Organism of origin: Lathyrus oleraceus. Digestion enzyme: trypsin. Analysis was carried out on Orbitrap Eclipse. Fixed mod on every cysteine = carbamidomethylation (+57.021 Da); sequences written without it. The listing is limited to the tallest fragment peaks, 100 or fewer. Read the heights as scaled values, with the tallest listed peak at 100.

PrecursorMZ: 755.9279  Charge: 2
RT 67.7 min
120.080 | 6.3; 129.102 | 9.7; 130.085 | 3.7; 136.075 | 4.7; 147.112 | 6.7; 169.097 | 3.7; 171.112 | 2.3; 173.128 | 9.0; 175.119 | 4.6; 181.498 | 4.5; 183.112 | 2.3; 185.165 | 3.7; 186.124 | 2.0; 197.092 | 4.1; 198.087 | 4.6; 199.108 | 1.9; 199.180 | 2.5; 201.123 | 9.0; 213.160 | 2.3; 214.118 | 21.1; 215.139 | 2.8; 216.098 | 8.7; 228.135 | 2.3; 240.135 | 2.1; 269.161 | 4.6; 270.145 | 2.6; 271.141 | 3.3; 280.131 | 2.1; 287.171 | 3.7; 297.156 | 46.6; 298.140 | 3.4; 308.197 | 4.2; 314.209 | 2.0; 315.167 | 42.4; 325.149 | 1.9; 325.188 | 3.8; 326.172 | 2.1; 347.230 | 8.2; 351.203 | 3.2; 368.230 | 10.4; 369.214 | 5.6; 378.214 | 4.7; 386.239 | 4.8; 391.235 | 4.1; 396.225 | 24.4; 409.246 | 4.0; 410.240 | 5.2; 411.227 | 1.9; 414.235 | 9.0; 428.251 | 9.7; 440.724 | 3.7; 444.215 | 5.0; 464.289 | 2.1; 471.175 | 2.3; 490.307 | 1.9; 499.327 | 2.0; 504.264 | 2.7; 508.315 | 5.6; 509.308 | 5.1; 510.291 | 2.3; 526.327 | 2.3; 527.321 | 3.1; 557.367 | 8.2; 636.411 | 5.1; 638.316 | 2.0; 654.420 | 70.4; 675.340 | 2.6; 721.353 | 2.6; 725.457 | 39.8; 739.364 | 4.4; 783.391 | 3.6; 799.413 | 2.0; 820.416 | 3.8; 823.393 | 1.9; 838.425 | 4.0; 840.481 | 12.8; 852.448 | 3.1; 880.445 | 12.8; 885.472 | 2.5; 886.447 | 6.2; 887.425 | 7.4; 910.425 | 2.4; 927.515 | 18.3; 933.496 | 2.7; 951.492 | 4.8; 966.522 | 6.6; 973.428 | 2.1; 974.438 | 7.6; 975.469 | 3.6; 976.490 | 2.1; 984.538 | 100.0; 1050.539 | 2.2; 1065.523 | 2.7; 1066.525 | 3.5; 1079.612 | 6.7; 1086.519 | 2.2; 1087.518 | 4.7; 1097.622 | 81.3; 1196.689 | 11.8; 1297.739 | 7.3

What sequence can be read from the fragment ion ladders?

Precursor: m/z 755.9279; charge: 2+; neutral mass: 1509.841 Da.

y series, C-terminal end first, starting from the mass of water plus a proton (19.018):
y1 147.112: +128.094 = K
y3 347.230: +200.118 = a gap that fits L/I + S, or T + V (order open)
y5 557.367: +210.137 = a gap that fits L/I + P (order open)
y6 654.420: +97.053 = P
y7 725.457: +71.037 = A
y8 840.481: +115.024 = D
y9 927.515: +87.034 = S
y10 984.538: +57.023 = G
y11 1097.622: +113.084 = L/I
y12 1196.689: +99.067 = V
y13 1297.739: +101.050 = T
Spacing between the final y ion and MH+: 213.11 = a gap that fits G + R, or N + V (order open)

Starting from a proton (1.007), the b series reads from the N-terminus:
b2 214.118: +213.111 = a gap that fits G + R, or N + V (order open)
b3 315.167: +101.049 = T
b4 414.235: +99.068 = V
b5 527.321: +113.086 = L/I

From these steps alone: [213.111 Da]TVLGSDAP[210.137 Da][200.118 Da]K. Mass does not tell L from I, so L stands for either.

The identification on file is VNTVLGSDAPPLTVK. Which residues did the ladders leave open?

213.111 = VN (calculated 213.111)
210.137 = PL (calculated 210.137)
200.118 = TV (calculated 200.116)
Its calculated mass is 1509.840 Da, and the precursor gives 1509.841.

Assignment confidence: high, 99%
Annotation:
y1-H2O	129.102
y1-NH3	130.085
y1	147.112
int. AP	169.097
int. LG	171.112
int. TV-CO	173.128
int. TV-H2O	183.112
int. VL-CO	185.165
a2	186.124
b2-NH3	197.092
int. NT-H2O	198.087
int. TV	201.123
int. VL	213.160
b2	214.118
int. LT	215.139
int. NT	216.098
a3	287.171
b3-H2O	297.156
b3-NH3	298.140
int. PPL	308.197
int. TVL	314.209
b3	315.167
y3	347.230
a4	386.239
b4-H2O	396.225
int. PPLT	409.246
b4	414.235
int. NTVL	428.251
a5	499.327
int. PPLTV	508.315
b5-H2O	509.308
b5-NH3	510.291
b5	527.321
y5	557.367
y6-H2O	636.411
y6	654.420
y7	725.457
y8	840.481
y9	927.515
y10-H2O	966.522
y10	984.538
y11-H2O	1079.612
y11	1097.622
y12	1196.689
y13	1297.739